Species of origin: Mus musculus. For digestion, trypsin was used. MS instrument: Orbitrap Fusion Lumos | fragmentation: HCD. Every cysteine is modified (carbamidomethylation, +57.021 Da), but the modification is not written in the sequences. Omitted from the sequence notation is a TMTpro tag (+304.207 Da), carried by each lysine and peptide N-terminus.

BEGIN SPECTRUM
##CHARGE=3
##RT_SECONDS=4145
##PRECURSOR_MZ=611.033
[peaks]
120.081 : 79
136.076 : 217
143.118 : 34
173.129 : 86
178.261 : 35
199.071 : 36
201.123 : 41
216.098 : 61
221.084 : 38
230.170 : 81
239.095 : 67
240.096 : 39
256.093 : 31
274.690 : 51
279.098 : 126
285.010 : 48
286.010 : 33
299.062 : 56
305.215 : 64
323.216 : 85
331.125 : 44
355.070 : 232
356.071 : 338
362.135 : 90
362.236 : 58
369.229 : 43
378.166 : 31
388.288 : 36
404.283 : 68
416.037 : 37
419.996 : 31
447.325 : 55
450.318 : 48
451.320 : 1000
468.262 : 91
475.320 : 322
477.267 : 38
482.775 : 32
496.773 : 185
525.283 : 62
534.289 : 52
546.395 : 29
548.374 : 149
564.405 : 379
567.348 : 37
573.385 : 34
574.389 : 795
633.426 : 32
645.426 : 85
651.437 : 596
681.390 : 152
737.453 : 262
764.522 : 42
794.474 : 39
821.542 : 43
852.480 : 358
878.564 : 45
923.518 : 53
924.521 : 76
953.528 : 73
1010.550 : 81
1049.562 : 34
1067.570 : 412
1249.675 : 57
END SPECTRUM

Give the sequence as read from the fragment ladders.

The precursor m/z of 611.033 at charge 3+ translates to a neutral mass of 1830.077 Da.

y ladder, starting at 19.018 for water plus a proton, read from the C-terminus:
y1 451.320: +432.302 = K(+304.21)
y2 564.405: +113.085 = L/I
y3 651.437: +87.032 = S
y4 764.522: +113.085 = L/I
y5 821.542: +57.020 = G
y6 878.564: +57.022 = G
Final y -> MH+: 952.52 = an unresolved gap

b ladder from the N-terminus, baseline proton = 1.007:
b1 362.236: +361.229 = G with the terminal +304.21
b2 475.320: +113.084 = L/I
b3 574.389: +99.069 = V
b4 737.453: +163.064 = Y
b5 852.480: +115.027 = D
b6 953.528: +101.048 = T
b7 1010.550: +57.022 = G
b8 1067.570: +57.020 = G

The matched sequence, GIVYDTGGLSIK, has a theoretical mass of 1830.075 Da. The mass differences alone cannot distinguish L from I.

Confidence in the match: near certain, 99%
Labelled peaks: 451.32 [y1] | 574.39 [b3] | 651.44 [y3] | 1067.57 [b8] | 564.41 [y2] | 852.48 [b5] | 475.32 [b2] | 737.45 [b4] | 136.08 [immonium Y] | 279.10 [YD internal] | 173.13 [LS-CO internal] | 1010.55 [b7] | 953.53 [b6] | 305.22 [intact tag] | 216.10 [TGG internal] | 362.24 [b1] | 1249.68 [b10-H2O] | 447.33 [a2] | 878.56 [y6] | 331.13 [DTGG internal] | 821.54 [y5] | 764.52 [y4] | 201.12 [LS internal] | 1049.56 [b8-H2O] | 633.43 [y3-H2O] | 378.17 [VYD internal] | 546.40 [a3]